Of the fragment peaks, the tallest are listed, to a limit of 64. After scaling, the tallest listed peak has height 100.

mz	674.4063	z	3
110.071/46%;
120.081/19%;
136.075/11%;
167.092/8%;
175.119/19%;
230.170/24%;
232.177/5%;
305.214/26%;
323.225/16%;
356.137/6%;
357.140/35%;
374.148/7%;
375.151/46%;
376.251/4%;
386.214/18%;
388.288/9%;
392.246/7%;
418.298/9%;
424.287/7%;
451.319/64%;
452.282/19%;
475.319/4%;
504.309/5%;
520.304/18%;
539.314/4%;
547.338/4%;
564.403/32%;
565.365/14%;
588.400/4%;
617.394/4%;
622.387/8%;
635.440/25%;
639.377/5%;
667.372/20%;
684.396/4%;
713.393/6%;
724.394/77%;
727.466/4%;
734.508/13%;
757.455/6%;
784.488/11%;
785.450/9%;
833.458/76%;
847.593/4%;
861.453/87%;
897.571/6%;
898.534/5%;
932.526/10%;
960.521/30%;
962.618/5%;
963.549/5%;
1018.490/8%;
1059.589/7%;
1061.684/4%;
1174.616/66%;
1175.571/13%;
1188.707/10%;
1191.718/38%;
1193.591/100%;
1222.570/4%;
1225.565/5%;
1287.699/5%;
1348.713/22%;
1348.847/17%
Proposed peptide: (+304.21)-SQFGHVVDIVALK(+304.21) (high, 99%)
Elemental formula: C81[13C]14H155N19[15N]4O24
Precursor mass error: +0.2 ppm
Bond coverage: 12 of 12
Source protein: U2 small nuclear ribonucleoprotein B'' (Snrpb2, Q9CQI7)
Observed mass: 2020.197 Da
Termini: one end was not made by the enzyme
Stretches of unproven order: none
What each peak is:
- 110.071: imm. H
- 120.081: imm. F
- 305.214: cleaved tag
- 392.246: b1
- 451.319: y1
- 452.282: y10³⁺
- 520.304: b2
- 564.403: y2
- 635.440: y3
- 639.377: a3
- 667.372: b3
- 724.394: b4
- 734.508: y4
- 833.458: a5
- 847.593: y5
- 861.453: b5
- 932.526: a6
- 960.521: b6
- 962.618: y6
- 1059.589: b7
- 1061.684: y7
- 1174.616: b8
- 1287.699: b9

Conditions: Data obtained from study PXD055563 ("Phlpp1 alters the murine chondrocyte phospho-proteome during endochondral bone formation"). The sample material stems from Mus musculus. Sample details: material: chondrocytes; extract: total protein (unenriched); fraction: 02. The protein sample was treated with trypsin for digestion. Mass spectrometer used: Orbitrap Fusion Lumos.